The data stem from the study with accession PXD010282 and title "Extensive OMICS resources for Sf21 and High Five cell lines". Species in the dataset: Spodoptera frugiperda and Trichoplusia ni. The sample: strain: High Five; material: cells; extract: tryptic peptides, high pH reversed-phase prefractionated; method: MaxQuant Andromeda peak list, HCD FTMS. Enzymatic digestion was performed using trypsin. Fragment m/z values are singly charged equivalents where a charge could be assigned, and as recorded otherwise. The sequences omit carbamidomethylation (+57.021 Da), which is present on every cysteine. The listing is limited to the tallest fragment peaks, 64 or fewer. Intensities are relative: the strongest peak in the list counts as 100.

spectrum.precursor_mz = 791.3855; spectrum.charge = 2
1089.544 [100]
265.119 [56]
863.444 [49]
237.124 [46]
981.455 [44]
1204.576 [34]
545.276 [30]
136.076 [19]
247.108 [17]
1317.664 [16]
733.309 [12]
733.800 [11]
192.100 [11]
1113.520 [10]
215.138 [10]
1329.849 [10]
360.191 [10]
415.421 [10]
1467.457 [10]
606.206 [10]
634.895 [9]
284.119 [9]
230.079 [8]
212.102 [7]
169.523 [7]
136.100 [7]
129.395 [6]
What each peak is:
m/z 863.44: y9
m/z 1089.54: y11
m/z 545.28: y11²⁺
m/z 1204.58: y12
m/z 1317.66: y13
m/z 265.12: b2
m/z 247.11: b2-H2O
m/z 360.19: b3-H2O
m/z 237.12: a2
m/z 215.14: int. TI
m/z 136.08: immonium Y
Best candidate: YTIDPETTSDLAAGK (highly likely)
Modified residues: none
Formula: C68H108N16O27
Theoretical neutral mass: 1580.7570 Da
Precursor error: -0.3 ppm
Matched intensity: 68%
Bond coverage: 4 of 14
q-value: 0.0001
Protein match: phosphoinositide 5-phosphatase (LOC113497272, A0A7E5VW39)
Precursor neutral mass: 1580.756 Da
Stretches of unproven order: Y1-T2, P5-E6, T7-K15